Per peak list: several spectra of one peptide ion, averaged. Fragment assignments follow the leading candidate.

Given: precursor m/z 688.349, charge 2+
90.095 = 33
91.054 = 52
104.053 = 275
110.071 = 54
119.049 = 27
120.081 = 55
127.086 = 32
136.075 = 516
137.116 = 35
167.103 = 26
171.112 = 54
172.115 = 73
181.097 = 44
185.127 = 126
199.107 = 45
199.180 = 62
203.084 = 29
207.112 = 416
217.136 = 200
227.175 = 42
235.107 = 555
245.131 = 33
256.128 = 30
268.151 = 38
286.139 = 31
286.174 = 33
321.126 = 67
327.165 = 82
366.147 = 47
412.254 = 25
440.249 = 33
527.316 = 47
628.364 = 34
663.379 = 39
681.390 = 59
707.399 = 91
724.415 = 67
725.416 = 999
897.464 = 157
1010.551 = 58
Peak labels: y1 +R[+10.0083] 185.127; y2 +T 286.174; y5 +GAL 527.316; y6 +T 628.364; y7 +P 725.416; y9 +GD 897.464; y10 +I 1010.551; b2 +YA 235.107; b3 +M 366.147; y7-H2O 707.399; a2 207.112; internal IG 171.112; internal PT-H2O 181.097; internal PT 199.107; internal AM 203.084; internal MI-CO 217.136; internal MI 245.131; internal PTG 256.128; internal IGD 286.139; internal PTGA 327.165; internal PTGAL 440.249; imm M 104.053; imm Y 136.075
Suggested sequence: YAMIGDPTGALTR[+10.0083] - 99%
PTMs: a heavy SILAC label on R13 | Monoisotopic mass: 1374.6841 Da | Matched intensity: 83% | From protein: Alkyl hydroperoxide reductase C (ahpC, P0AE08) | Position in protein: 94-106 | Protein's organism: Escherichia coli

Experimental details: The sample was sourced from Escherichia coli. MS2 fragmentation method: HCD.